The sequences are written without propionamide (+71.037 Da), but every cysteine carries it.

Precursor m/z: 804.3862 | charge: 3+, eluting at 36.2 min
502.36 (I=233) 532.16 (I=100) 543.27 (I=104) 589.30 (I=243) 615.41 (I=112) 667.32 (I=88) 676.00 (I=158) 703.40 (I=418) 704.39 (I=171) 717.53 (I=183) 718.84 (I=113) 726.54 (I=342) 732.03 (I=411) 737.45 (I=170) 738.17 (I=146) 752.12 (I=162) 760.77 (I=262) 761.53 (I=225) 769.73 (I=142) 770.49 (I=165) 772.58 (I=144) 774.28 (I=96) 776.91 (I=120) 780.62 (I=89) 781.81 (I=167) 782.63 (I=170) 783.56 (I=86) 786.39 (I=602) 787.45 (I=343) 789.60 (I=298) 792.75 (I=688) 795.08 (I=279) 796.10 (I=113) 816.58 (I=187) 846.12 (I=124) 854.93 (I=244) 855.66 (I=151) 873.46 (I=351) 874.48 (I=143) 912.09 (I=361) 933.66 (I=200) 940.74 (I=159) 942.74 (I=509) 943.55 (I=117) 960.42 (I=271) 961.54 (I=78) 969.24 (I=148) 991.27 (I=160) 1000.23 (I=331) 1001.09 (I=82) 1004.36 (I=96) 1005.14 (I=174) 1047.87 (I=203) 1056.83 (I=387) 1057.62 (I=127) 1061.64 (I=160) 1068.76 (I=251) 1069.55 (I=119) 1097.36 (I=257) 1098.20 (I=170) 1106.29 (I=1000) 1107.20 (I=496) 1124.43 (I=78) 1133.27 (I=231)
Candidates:
1. TVVIDPGHGGSDSGATSGLNGGAQEK [99%]
Modifications: none | Theoretical neutral mass: 2410.1361 Da | Precursor mass error: +0.3 ppm | Intensity explained: 44% | Cleavages seen: 14 of 25 | From protein: N-acetylmuramoyl-L-alanine amidase,autolysin cwp6 (cwp6, Q183L9) | Protein positions: 490-515 | Residues the ladder does not order: T1-V2, P6-A15, A23-Q24
Ions assigned: y5 at 532.16 | y6 at 589.30 | y7 at 703.40 | y8 at 816.58 | y9 at 873.46 | y10 at 960.42 | y11 at 1061.64 | y21 2+ at 942.74 | y22 2+ at 1000.23 | y23 2+ at 1056.83 | y24 2+ at 1106.29 | b15 2+ at 676.00 | b16 2+ at 726.54 | b19 2+ at 854.93 | b20 2+ at 912.09 | b21 2+ at 940.74 | b22 2+ at 969.24 | b24 2+ at 1068.76 | b25 2+ at 1133.27 | b10 or y21-H2O 2+ at 933.66 | y7 iso1 at 704.39 | y9 iso1 at 874.48 | y10 iso1 at 961.54

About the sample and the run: Organism of origin: Clostridioides difficile 630. The protein sample was treated with trypsin for digestion. The mass spectrometer used was LTQ Orbitrap Velos, with CID as the fragmentation method. Fragments were measured at unit resolution, so match them within 0.5 m/z.